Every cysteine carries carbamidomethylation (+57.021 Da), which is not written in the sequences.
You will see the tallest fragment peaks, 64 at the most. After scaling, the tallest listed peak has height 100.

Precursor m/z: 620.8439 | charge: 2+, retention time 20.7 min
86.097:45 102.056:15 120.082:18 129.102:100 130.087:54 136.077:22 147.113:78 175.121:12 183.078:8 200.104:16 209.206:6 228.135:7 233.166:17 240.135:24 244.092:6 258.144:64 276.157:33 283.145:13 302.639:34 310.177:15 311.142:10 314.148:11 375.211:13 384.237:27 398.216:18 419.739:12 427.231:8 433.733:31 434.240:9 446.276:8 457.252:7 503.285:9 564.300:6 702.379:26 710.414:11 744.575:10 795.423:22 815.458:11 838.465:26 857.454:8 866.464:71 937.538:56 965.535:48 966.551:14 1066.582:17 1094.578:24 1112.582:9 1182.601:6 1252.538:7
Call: INRPWAGAVEK (secure, 99%)
Mods: none; Precursor mass error: +0.7 ppm; Bonds covered: 8 of 10; Species: Echinococcus multilocularis
Marked peaks:
86.097 45 immonium L/I
102.056 15 immonium E
120.082 18 n/a
129.102 100 y(1)-H2O
130.087 54 y(1)-NH3
136.077 22 n/a
147.113 78 y(1)
175.121 12 n/a
183.078 8 n/a
200.104 16 int(AGA)
209.206 6 n/a
228.135 7 b(2)
233.166 17 n/a
240.135 24 n/a
244.092 6 n/a
258.144 64 y(2)-H2O
276.157 33 y(2)
283.145 13 n/a
302.639 34 n/a
310.177 15 n/a
311.142 10 n/a
314.148 11 n/a
375.211 13 n/a
384.237 27 b(3)
398.216 18 b(7)++
419.739 12 n/a
427.231 8 n/a
433.733 31 b(8)++
434.240 9 n/a
446.276 8 n/a
457.252 7 n/a
503.285 9 y(5)
564.300 6 y(10)++
702.379 26 n/a
710.414 11 n/a
744.575 10 n/a
795.423 22 b(7)
815.458 11 n/a
838.465 26 a(8)
857.454 8 y(8)
866.464 71 b(8)
937.538 56 a(9)
965.535 48 b(9)
966.551 14 n/a
1066.582 17 a(10)
1094.578 24 b(10)
1112.582 9 n/a
1182.601 6 n/a
1252.538 7 n/a

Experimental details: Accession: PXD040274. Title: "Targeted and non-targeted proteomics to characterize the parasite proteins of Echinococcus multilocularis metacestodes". This one is from Echinococcus multilocularis. Recorded for this sample: material: metacestode vesicle tissue; method: nanoLC C18, Q Exactive, data-dependent label-free. The peptides result from digestion with trypsin. Fragmented using HCD.